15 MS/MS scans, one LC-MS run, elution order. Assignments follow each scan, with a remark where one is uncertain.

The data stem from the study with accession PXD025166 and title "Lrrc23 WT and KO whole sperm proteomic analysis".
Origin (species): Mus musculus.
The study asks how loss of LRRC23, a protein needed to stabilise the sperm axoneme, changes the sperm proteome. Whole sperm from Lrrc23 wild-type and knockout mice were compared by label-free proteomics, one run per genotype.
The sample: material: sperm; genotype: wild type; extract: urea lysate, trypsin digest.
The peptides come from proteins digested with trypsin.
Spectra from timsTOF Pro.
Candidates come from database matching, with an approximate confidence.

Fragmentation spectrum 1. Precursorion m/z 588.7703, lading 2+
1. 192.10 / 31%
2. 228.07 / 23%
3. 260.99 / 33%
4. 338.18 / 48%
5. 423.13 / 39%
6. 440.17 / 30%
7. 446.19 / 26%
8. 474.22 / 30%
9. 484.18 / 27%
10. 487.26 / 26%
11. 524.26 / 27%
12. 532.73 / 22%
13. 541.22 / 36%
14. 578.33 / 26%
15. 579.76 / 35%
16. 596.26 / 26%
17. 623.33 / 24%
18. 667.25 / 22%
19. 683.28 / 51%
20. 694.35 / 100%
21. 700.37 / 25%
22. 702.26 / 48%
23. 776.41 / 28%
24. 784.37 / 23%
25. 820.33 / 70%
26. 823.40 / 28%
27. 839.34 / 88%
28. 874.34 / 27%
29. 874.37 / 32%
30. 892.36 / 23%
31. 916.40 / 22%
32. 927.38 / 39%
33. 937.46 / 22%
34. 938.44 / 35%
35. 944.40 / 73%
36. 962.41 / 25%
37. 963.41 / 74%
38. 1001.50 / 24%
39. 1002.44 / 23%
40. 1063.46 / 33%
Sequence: LTAAHC(cam)FDNK, 90%
Modifications: carbamidomethylation on C6
Calculated monoisotopic mass: 1175.5393 Da
From protein: Acrosin (Acr, P23578)
Position in protein: 85-94
Neutral mass: 1175.526 Da
Specificity: one end was not made by the enzyme
What each peak is:
423.13  int C(cam)FD
440.17  int AAHC(cam)
446.19  y7^2
579.76  precursor-18^2
683.28  y5
820.33  y6
874.34  y7-17
916.40  b8
944.40  y8-18
962.41  y8
1063.46  y9

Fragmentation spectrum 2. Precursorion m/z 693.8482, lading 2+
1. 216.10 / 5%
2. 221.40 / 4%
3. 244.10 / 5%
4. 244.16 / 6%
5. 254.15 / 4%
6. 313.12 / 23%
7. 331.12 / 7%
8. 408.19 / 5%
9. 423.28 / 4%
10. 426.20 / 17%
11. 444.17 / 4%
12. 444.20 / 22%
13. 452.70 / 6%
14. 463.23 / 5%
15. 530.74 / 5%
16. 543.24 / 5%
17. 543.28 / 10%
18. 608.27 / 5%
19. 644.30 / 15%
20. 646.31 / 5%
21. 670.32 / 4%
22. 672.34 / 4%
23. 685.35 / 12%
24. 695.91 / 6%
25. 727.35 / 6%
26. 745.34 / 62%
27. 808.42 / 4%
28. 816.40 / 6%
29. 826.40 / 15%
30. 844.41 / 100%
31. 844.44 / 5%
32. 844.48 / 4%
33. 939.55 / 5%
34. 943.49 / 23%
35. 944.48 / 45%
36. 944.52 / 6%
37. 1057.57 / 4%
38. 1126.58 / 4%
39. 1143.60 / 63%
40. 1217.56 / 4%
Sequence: (cam)-DASLVVTTSGDHK, 60%; alternatively D(cam)ASLVVTTSGDHK, 10%
Neutral mass: 1385.682 Da
What each peak is (best match):
216.10  a2
244.10  b2
313.12  b3-18
331.12  b3
426.20  b4-18
444.20  b4
463.23  y9-18^2
543.24  y5
543.28  b5
644.30  y6
727.35  y7-18
745.34  y7
826.40  y8-18
844.41  y8
844.44  b8
943.49  y9
1126.58  y11-17
1143.60  y11

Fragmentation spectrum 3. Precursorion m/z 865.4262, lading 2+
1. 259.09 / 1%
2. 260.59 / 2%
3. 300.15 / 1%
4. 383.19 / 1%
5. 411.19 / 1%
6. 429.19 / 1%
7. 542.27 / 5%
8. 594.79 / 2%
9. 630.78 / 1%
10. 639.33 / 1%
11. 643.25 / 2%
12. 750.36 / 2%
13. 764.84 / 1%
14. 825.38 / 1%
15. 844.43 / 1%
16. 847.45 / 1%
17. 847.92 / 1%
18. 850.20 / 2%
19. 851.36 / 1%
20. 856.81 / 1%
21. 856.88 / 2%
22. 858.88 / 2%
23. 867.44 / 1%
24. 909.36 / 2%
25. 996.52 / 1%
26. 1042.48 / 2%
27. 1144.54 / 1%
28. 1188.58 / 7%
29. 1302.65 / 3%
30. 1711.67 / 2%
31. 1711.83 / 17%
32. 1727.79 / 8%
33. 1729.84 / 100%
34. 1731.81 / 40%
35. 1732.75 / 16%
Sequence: EGLELPEDE(cam)EEKKK, 10%; alternatively EGLELPEDEE(cam)EKKK, 10%; alternatively EGLELPEDEEE(cam)KKK, 10%; alternatively EGLELPEDEEEK(cam)KK, 5%
Neutral mass: 1728.838 Da
What each peak is (best match):
300.15  b3
411.19  b4-18
429.19  b4
542.27  b5
594.79  y9^2
639.33  b6
750.36  b7-18
847.45  y6
1188.58  y9

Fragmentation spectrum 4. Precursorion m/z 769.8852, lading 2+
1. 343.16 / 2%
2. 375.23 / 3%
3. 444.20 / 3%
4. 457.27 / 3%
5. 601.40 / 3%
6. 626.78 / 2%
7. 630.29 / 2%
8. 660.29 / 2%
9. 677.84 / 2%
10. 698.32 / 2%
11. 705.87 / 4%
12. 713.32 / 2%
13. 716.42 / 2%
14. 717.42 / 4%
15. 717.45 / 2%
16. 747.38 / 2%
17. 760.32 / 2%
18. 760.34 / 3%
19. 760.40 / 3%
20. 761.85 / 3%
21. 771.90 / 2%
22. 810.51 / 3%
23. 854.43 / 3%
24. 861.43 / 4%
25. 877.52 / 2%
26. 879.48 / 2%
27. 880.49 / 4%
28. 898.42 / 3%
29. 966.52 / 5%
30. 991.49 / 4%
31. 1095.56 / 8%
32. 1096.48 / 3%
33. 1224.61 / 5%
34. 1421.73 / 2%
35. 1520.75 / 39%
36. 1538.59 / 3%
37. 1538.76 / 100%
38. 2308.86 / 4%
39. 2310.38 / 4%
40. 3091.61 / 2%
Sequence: (cam)-EKEESYDLILSR, 30%
Neutral mass: 1537.756 Da
What each peak is:
375.23  y3
444.20  b3
601.40  y5
660.29  b5
716.42  y6
879.48  y7
966.52  y8
1095.56  y9
1224.61  y10
1538.76  precursor

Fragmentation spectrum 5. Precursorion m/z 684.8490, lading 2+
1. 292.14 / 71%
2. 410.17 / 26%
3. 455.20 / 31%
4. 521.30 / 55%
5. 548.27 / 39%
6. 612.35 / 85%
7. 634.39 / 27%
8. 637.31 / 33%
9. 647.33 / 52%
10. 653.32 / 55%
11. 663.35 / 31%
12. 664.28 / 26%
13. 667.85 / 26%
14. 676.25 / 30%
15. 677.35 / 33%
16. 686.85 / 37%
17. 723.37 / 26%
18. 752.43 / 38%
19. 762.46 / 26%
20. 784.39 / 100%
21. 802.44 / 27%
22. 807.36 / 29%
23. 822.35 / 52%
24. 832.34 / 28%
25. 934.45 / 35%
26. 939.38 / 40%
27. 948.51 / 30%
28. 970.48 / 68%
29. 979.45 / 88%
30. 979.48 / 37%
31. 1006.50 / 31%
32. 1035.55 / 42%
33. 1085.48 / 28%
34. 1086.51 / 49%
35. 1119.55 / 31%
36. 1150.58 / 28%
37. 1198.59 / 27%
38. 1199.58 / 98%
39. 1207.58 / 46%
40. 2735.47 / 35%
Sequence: (cam)-ILDWHVANTDK, 85%
Modifications: carbamidomethylation on the N-terminus
Calculated monoisotopic mass: 1367.6834 Da
From protein: Transaldolase (Taldo1, Q93092)
Position in protein: 193-203
Neutral mass: 1367.683 Da
What each peak is:
548.27  y5
647.33  y6
784.39  y7
970.48  y8
1006.50  b8
1085.48  y9
1198.59  y10

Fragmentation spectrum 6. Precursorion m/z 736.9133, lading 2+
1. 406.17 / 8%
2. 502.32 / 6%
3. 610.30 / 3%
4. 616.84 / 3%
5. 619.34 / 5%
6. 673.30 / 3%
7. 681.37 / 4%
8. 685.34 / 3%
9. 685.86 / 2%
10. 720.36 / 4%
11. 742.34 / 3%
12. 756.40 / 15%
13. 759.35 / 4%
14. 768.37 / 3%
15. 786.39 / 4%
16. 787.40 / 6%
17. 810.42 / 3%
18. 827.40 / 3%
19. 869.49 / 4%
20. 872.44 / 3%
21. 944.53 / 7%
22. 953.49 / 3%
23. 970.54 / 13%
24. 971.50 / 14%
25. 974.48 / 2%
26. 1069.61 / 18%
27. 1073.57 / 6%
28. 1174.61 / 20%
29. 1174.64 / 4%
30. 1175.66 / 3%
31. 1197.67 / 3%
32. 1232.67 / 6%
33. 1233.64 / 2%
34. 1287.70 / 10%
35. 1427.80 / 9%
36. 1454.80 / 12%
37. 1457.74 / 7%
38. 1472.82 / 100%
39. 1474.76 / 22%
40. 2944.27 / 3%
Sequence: (cam)-KLTEDDLVLLEK, 75%; alternatively K(cam)LTEDDLVLLEK, 15%
From protein: Phospholipase A-2-activating protein (Plaa, P27612)
Position in protein: 567-578
Neutral mass: 1471.812 Da
What each peak is (best match):
502.32  y4
759.35  b6
872.44  b7
944.53  y8
953.49  b8-18
971.50  b8
1073.57  y9
1174.61  y10
1197.67  b10
1287.70  y11
1472.82  precursor

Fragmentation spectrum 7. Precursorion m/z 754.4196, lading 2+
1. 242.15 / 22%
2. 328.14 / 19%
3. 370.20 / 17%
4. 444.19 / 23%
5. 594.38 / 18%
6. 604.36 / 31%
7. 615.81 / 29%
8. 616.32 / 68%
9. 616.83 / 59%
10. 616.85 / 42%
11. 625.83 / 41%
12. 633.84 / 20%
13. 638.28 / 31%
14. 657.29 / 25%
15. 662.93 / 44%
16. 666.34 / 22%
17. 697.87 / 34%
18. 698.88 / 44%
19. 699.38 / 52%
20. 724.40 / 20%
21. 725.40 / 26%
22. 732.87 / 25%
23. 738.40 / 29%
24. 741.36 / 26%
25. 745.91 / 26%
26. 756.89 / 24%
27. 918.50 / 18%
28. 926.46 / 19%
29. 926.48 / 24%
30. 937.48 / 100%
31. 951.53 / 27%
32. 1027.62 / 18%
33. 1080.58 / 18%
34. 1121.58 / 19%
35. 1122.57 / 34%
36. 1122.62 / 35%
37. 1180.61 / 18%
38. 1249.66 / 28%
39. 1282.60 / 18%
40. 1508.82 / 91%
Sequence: IQQLVK(cam)EFFNGK, 35%
Neutral mass: 1506.825 Da
What each peak is:
242.15  b2
370.20  b3
633.84  y10^2
697.87  y11^2
741.36  y6
745.91  precursor-17^2
926.48  y7
1121.58  y9-17
1249.66  y10-17

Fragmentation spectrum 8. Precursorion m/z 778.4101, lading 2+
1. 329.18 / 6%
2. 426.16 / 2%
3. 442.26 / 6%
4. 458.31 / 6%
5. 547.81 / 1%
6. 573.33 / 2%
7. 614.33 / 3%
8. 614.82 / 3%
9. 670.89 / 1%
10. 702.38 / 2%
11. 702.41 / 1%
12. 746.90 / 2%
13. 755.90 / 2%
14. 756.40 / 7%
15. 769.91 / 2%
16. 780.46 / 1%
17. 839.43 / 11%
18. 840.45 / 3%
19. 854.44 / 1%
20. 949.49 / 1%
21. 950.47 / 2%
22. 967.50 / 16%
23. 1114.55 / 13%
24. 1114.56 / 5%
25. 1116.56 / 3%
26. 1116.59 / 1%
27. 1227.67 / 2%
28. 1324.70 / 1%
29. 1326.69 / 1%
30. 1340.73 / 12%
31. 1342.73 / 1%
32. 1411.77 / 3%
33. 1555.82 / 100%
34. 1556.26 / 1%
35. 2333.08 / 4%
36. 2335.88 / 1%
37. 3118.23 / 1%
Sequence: (cam)-SALLFQHEDLIGR, 85%
Modifications: carbamidomethylation on the N-terminus
Calculated monoisotopic mass: 1554.8154 Da
From protein: Piwi-like protein 1 (Piwil1, Q9JMB7)
Position in protein: 148-160
Neutral mass: 1554.806 Da
What each peak is:
329.18  b3
442.26  b4
458.31  y4
573.33  y5
614.33  y10^2
702.38  y6
769.91  precursor-17^2
839.43  y7
854.44  b7
949.49  y8-18
950.47  y8-17
967.50  y8
1114.56  y9
1227.67  y10
1324.70  b11
1340.73  y11
1411.77  y12
1555.82  precursor

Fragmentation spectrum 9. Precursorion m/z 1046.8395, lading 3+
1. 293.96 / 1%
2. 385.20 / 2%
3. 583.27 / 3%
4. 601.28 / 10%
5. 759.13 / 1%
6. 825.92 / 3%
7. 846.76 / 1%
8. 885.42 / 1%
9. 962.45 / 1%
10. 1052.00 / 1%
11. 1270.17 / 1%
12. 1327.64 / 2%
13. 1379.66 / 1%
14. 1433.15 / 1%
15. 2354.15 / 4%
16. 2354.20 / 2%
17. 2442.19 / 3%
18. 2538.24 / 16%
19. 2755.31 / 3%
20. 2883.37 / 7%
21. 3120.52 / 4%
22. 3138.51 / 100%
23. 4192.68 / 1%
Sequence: (cam)-VVETDPSPYC(cam)IVAPDTVIHC(cam)EGEPIKR, 35%
Neutral mass: 3137.497 Da
What each peak is:
385.20  b3
583.27  b5-18
601.28  b5
825.92  y14^2
2354.15  y20
2538.24  y22
2883.37  y25
3138.51  precursor

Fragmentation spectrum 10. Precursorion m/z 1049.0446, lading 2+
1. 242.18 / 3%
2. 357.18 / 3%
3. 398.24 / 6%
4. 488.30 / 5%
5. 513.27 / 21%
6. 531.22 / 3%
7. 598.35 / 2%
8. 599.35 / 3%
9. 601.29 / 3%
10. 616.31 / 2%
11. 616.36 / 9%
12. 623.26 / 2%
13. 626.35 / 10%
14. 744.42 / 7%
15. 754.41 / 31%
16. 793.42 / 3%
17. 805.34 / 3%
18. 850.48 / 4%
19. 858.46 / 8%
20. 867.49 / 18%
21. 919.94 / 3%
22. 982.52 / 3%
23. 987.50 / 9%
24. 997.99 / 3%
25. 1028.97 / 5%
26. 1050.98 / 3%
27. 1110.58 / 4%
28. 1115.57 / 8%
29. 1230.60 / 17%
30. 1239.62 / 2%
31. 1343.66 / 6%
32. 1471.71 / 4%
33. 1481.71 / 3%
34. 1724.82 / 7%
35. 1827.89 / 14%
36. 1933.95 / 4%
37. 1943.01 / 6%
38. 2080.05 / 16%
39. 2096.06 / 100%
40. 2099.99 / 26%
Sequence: (cam)-VLQDLQLDQENQQDLLK, 75%
Neutral mass: 2096.075 Da
What each peak is:
242.18  a2
357.18  int LQD
398.24  b3
488.30  y4
513.27  b4
598.35  y5-18
616.36  y5
626.35  b5
744.42  y6
754.41  b6
850.48  b7-17
858.46  y7
867.49  b7
982.52  b8
987.50  y8
1110.58  b9
1115.57  y9
1230.60  y10
1239.62  b10
1343.66  y11
1471.71  y12
1481.71  b12
1724.82  b14
1827.89  y15
1933.95  b16-17

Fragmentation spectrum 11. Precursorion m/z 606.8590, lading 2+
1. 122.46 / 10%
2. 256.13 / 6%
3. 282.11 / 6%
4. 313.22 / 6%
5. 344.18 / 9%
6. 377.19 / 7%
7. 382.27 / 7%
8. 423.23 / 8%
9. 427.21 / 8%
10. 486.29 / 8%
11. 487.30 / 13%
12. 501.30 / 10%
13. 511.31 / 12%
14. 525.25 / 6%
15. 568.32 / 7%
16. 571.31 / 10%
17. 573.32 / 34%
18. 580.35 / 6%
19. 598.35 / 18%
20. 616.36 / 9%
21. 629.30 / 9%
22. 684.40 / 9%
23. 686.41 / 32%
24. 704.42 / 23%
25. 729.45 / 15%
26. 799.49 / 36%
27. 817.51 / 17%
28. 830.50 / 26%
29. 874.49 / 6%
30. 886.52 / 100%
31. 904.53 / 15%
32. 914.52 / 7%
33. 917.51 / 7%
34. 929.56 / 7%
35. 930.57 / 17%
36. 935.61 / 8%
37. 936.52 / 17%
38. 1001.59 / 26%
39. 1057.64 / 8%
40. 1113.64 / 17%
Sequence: VGGLSLLSPELK, 99%
Modifications: none
Calculated monoisotopic mass: 1211.7125 Da
From protein: Serine/threonine-protein kinase 31 (Stk31, Q99MW1)
Position in protein: 890-901
Neutral mass: 1211.703 Da
Specificity: one end was not made by the enzyme
What each peak is:
486.29  y4
573.32  y5
598.35  precursor-17^2
686.41  y6
799.49  y7
886.52  y8
1113.64  y11

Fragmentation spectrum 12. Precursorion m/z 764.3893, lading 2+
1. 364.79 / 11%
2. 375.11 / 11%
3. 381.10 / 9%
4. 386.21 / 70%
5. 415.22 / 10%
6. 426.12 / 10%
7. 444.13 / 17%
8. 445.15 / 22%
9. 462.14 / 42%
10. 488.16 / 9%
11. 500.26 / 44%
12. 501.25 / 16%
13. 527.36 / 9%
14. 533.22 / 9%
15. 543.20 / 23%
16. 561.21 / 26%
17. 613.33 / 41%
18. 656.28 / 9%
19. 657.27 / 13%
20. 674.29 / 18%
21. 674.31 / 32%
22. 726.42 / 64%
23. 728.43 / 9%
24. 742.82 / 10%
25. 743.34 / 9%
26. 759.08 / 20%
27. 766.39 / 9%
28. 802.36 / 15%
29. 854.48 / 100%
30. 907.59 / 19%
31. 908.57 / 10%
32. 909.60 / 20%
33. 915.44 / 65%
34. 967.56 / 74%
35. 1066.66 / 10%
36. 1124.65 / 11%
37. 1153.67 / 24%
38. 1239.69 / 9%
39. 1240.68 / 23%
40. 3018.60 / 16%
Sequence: (cam)-SDDSVIQLLNPNR, 55%; alternatively SD(cam)DSVIQLLNPNR, 5%; alternatively SDD(cam)SVIQLLNPNR, 5%
Neutral mass: 1526.764 Da
What each peak is (best match):
375.11  b3
386.21  y3
415.22  int DSVI
444.13  b4-18
462.14  b4
500.26  y4
533.22  a5
543.20  b5-18
561.21  b5
613.33  y5
656.28  b6-18
674.31  b6
726.42  y6
802.36  b7
854.48  y7
915.44  b8
967.56  y8
1066.66  y9
1153.67  y10

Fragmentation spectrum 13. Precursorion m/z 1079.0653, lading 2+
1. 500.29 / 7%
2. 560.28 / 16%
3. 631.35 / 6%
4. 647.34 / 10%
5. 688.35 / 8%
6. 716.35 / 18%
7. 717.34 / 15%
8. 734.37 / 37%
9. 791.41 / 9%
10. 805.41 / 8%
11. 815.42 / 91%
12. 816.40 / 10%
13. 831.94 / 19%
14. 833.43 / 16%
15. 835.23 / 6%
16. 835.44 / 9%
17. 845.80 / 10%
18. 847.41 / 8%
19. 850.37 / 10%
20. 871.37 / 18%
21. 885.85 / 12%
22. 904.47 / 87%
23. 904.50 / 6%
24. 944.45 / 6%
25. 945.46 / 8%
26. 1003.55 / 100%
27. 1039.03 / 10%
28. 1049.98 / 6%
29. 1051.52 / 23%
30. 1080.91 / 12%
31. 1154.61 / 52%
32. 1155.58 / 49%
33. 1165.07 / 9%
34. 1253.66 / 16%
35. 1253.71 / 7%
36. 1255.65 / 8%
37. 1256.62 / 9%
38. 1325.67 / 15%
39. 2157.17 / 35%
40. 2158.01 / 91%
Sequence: (cam)-LVTFESVAVPLQQGAEQQR, 40%
Neutral mass: 2156.116 Da
What each peak is:
500.29  b4-18
560.28  y4
647.34  b5
716.35  b6-18
734.37  b6
815.42  b7-18
816.40  y7
833.43  b7
904.47  b8
944.45  y8
945.46  y8 M+1
1003.55  b9
1154.61  y10
1253.66  y11

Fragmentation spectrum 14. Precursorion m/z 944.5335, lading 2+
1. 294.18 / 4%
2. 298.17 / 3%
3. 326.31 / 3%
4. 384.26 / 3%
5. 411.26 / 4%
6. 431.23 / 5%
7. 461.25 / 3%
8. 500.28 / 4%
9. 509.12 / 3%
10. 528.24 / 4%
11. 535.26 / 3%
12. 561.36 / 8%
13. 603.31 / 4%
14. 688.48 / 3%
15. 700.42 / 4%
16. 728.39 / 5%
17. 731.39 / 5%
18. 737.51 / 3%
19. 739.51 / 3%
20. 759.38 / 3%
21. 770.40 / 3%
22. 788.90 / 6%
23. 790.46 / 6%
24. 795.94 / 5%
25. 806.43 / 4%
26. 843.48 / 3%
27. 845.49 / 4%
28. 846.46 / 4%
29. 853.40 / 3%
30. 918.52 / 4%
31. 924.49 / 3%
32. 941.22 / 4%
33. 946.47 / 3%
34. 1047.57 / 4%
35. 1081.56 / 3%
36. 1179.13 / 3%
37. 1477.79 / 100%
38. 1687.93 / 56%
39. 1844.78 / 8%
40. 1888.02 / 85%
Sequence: SLPLPGYLEQGTATSLIK, 90%
Modifications: none
Calculated monoisotopic mass: 1887.0353 Da
From protein: Adenylate kinase 9 (Ak9, G3UYQ4)
Position in protein: 1780-1797
Neutral mass: 1887.052 Da
Specificity: one end was not made by the enzyme
What each peak is:
298.17  b3
411.26  b4
431.23  int LPGY
561.36  y5
728.39  b7
790.46  y8
795.94  y15^2
918.52  y9
1047.57  y10
1081.56  b10-17
1477.79  y14
1687.93  y16

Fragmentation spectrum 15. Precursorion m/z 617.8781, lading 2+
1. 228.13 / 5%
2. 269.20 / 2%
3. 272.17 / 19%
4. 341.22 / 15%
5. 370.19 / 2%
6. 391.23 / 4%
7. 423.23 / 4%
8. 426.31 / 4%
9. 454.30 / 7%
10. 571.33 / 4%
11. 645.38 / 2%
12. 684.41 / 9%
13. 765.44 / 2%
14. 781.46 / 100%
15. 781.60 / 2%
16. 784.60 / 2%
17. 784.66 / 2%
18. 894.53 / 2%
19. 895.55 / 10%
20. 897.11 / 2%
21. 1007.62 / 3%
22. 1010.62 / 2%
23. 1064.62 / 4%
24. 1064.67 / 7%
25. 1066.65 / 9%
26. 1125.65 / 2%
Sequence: (cam)-LGLIPILADPR, 70%
Neutral mass: 1233.742 Da
What each peak is:
228.13  b2
272.17  y2
341.22  b3
391.23  y7^2
426.31  a4
454.30  b4
571.33  y5
684.41  y6
781.46  y7
894.53  y8
1007.62  y9